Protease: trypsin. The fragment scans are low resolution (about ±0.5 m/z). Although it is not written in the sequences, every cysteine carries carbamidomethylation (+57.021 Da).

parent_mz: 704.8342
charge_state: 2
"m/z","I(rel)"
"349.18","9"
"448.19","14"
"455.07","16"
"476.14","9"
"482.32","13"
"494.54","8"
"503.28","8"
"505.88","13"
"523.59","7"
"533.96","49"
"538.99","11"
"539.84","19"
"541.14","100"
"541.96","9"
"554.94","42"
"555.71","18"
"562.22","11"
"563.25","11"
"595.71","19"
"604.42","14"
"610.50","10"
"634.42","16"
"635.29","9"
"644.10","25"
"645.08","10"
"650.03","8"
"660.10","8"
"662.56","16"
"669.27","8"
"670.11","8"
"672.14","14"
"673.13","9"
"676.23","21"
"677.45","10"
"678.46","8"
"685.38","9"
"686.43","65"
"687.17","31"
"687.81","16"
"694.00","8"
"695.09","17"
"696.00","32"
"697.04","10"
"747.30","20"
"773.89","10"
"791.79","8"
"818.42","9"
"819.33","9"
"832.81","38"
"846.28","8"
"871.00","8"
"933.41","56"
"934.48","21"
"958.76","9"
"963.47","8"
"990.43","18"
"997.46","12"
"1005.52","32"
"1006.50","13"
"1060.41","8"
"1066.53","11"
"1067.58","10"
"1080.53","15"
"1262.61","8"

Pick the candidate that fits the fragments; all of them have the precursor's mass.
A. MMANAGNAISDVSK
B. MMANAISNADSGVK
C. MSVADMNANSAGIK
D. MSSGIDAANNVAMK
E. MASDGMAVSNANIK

Answer: D (MSSGIDAANNVAMK). Per candidate, the matched b and y ions number 2 for A, 2 for B, 5 for C, 13 for D and 1 for E.

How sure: confident, 99%
Peak identities: y3+ +AMK = 349.18; y4+ +V = 448.19; y5+ +N = 562.22; y6+ +N = 676.23; y7+ +A = 747.30; y8+ +A = 818.42; y9+ +D = 933.41; y10++ +I = 523.59; y12++ +SG = 595.71; b5+ = 476.14; b11+ = 1060.41; b13+ +AM = 1262.61; b7-H2O+ = 644.10; a6+ = 563.25; prec-H2O++ = 696.00; b7-H2O+ 13C = 645.08; y9+ 13C = 934.48